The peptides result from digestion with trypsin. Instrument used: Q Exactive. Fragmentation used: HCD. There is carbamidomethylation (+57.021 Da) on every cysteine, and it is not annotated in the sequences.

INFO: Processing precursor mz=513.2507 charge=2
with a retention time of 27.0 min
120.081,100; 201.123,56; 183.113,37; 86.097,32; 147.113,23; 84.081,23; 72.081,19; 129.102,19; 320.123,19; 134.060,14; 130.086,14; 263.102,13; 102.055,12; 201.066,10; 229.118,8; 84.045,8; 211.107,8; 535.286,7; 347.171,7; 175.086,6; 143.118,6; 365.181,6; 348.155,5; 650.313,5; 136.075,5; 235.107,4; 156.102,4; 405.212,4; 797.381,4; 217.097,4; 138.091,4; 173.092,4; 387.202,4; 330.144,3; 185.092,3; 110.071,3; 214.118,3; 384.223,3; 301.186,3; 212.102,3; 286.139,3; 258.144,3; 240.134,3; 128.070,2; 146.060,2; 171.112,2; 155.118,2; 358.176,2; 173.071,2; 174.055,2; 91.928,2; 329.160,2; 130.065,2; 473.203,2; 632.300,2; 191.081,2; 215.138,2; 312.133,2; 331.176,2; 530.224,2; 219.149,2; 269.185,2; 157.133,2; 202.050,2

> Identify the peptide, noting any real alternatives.
EVFDGIW(+31.99)K
Probability correct: 90%
Other possibilities: none found

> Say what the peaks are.
120.081	imm. F
201.123	a2+
86.097	imm. L/I
147.113	y1+
84.081	imm. K-NH3
72.081	imm. V
129.102	y1-H2O+
320.123	int(FDG)
130.086	y1-NH3+
263.102	int(FD)
102.055	a1+
229.118	b2+
84.045	imm. E-H2O
211.107	b2-H2O+
535.286	y4+
347.171	y2-H2O+
143.118	int(GI-CO)
365.181	y2+
348.155	y2-NH3+
650.313	y5+
235.107	int(FD-CO)
797.381	y6+
286.139	int(DGI)
171.112	int(GI)
358.176	b3-H2O+
473.203	b4-H2O+
632.300	y5-H2O+
530.224	b5-H2O+

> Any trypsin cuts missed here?
Missed sites: 0.